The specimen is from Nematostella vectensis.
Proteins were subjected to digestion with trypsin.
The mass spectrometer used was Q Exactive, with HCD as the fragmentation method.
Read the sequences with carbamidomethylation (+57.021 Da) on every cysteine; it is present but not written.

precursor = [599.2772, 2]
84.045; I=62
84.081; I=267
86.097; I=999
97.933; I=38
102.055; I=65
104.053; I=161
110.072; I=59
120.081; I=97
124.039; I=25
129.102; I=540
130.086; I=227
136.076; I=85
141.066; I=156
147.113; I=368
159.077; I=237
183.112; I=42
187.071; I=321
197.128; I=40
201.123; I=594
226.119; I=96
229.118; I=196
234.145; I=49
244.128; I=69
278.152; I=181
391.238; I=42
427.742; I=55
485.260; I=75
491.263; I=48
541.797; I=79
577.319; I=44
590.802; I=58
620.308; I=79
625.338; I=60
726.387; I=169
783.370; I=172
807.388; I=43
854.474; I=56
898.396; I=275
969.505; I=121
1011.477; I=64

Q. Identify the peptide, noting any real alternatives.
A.
1) GEIDYENMVK [confident, 99%]

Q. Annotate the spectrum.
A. L/I immonium (86.10) | internal ID-CO (201.12) | y1-H2O (129.10) | y1 (147.11) | b2 (187.07) | y7 (898.40) | K-NH3 immonium (84.08) | a2 (159.08) | y1-NH3 (130.09) | internal ID (229.12) | y6 (783.37) | M immonium (104.05) | Y immonium (136.08) | y5 (620.31) | E immonium (102.06) | y8 (1011.48) | E-H2O immonium (84.05) | y4 (491.26)

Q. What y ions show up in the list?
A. y1, y4, y5, y6, y7 and y8.

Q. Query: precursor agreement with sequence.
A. The deviation from the calculated m/z of 599.2764 is +1.3 ppm.

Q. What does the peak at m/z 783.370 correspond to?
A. The m/z 783.370 peak is y6, meaning the last 6 residues (YENMVK), charge 1+.